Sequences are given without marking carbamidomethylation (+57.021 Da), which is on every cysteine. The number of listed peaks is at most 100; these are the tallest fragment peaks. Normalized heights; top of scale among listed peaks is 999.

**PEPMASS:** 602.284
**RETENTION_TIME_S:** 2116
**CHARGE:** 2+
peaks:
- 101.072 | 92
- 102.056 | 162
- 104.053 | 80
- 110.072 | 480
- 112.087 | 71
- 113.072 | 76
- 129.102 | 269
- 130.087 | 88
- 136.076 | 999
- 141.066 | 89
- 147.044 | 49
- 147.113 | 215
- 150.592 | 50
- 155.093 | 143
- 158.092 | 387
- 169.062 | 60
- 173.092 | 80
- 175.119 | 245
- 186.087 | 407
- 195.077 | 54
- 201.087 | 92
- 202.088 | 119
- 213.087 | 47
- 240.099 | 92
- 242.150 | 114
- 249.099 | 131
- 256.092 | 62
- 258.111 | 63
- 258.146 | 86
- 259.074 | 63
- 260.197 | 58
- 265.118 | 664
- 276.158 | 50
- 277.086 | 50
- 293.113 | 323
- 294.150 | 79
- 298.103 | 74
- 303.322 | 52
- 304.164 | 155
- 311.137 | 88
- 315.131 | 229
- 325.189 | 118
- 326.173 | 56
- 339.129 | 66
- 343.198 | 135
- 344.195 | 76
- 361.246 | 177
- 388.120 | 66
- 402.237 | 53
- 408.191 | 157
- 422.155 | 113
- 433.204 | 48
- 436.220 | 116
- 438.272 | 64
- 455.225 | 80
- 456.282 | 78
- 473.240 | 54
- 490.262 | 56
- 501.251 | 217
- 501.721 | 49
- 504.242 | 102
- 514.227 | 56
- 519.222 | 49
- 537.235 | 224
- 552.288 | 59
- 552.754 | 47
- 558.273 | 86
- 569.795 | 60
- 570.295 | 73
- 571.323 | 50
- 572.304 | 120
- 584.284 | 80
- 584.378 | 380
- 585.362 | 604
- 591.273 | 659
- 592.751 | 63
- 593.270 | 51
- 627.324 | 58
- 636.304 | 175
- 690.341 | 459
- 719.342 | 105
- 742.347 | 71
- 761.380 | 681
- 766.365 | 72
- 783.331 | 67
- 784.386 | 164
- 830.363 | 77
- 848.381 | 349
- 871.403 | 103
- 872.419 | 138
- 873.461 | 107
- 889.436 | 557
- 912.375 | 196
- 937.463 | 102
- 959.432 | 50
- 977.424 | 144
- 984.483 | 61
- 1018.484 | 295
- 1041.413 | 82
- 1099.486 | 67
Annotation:
mz,ion
101.07,immonium Q
102.06,immonium E
112.09,immonium R-NH3
158.09,a(2)
169.06,b(2)-NH3
175.12,y(1)
186.09,b(2)
258.15,int(AVS)
298.10,b(3)-NH3
304.16,y(2)
315.13,b(3)
433.20,y(3)
436.22,y(8)-H2O++
504.24,y(4)
514.23,b(5)
591.27,y(5)
690.34,y(6)
761.38,y(7)
872.42,y(8)-NH3
889.44,y(8)
1018.48,y(9)
Proposed peptides:
- NAEQAVSAEER (99%)
PTMs: none
Formula: C47H78N16O21
Intensity explained: 33%
Observed mass: 1202.553 Da
Order not fixed by the main ion series: N1-A2

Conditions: Digestion protease: trypsin. MS/MS fragmentation: HCD.